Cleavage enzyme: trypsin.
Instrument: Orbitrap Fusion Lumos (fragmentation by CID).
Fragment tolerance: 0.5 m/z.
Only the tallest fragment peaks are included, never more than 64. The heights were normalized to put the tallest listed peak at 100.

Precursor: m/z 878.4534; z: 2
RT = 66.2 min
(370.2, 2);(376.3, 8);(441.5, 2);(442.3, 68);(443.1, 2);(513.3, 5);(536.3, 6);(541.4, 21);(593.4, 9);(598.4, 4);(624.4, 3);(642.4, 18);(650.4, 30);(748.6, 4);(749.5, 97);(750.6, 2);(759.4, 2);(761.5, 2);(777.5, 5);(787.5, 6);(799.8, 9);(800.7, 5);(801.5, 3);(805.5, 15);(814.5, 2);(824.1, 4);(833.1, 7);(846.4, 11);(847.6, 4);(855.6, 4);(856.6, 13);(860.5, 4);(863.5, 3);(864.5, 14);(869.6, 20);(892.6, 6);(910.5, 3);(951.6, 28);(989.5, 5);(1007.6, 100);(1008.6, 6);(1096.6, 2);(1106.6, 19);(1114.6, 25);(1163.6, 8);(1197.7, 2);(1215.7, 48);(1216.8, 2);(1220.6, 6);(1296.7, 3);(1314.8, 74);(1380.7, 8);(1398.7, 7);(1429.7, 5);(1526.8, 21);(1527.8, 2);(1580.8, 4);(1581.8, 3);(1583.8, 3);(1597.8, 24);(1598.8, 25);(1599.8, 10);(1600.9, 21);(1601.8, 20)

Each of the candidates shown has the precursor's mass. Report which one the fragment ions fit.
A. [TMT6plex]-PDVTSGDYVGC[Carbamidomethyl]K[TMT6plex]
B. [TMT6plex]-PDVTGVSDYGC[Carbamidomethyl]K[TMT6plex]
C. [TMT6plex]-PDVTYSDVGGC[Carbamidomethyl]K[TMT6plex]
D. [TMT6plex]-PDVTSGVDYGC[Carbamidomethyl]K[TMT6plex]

Option C. How many b and y ions does each candidate match? 14 for A, 13 for B, 21 for C and 13 for D.

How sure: confident
Peak labels: 376.3 = y1, 442.3 = b2, 513.3 = a3, 536.3 = y2, 541.4 = b3, 593.4 = y3, 624.4 = b4-H2O, 642.4 = b4, 650.4 = y4, 749.5 = y5, 750.6 = y5 isotope, 777.5 = a5, 787.5 = b5-H2O, 805.5 = b5, 846.4 = y6-H2O, 864.5 = y6, 869.6 = precursor-H2O²⁺, 892.6 = b6, 951.6 = y7, 989.5 = b7-H2O, 1007.6 = b7, 1008.6 = b7 isotope, 1096.6 = y8-H2O, 1106.6 = b8, 1114.6 = y8, 1163.6 = b9, 1197.7 = y9-H2O, 1215.7 = y9, 1216.8 = y9 isotope, 1220.6 = b10, 1296.7 = y10-H2O, 1314.8 = y10, 1380.7 = b11, 1429.7 = y11